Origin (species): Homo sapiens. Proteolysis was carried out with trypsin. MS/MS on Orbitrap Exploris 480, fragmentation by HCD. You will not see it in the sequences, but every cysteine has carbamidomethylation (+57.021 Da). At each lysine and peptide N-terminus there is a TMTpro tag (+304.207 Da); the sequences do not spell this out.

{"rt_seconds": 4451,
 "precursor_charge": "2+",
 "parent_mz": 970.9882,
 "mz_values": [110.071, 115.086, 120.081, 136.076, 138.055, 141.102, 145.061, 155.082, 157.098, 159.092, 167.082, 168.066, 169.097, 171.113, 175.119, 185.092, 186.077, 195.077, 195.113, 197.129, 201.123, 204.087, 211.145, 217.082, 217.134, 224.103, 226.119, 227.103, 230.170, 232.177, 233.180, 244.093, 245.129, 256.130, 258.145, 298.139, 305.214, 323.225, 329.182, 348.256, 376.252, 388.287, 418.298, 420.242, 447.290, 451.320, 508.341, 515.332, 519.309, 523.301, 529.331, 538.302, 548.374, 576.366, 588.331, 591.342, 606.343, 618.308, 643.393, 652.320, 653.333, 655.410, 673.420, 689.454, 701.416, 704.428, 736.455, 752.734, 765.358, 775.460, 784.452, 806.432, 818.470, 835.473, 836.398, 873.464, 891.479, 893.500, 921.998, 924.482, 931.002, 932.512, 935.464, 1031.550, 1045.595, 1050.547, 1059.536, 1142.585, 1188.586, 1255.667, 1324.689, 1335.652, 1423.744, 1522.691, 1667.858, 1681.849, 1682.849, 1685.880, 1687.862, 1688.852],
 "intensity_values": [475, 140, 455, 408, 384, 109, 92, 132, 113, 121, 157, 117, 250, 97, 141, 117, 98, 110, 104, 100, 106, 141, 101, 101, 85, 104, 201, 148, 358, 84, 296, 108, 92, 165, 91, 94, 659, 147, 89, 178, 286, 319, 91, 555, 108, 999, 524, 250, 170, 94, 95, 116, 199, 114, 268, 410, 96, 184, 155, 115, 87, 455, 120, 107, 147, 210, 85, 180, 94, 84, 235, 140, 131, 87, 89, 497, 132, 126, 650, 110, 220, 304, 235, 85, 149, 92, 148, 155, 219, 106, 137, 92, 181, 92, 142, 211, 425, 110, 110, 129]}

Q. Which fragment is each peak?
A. 451.320 is y(1)+, 305.214 is intact tag, 921.998 is precursor-H3PO4++, 420.242 is b(1)+, 508.341 is y(2)+, 873.464 is b(6)-H3PO4+, 655.410 is y(3)+, 120.081 is imm F, 588.331 is b(3)-H3PO4+, 784.452 is y(4)+, 1188.586 is b(8)-H3PO4+, 1423.744 is y(10)-H3PO4+, 519.309 is b(2)+, 1142.585 is y(7)+, 1059.536 is b(7)-H3PO4+, 701.416 is b(4)-H3PO4+, 1324.689 is y(9)-H3PO4+, 159.092 is imm W, 1255.667 is y(8)+, 1335.652 is b(9)-H3PO4+

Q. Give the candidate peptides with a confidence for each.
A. DVS(ph)LGDWEFGK 99%

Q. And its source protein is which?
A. 182 kDa tankyrase-1-binding protein (TNKS1BP1, Q9C0C2), residues 880 to 890.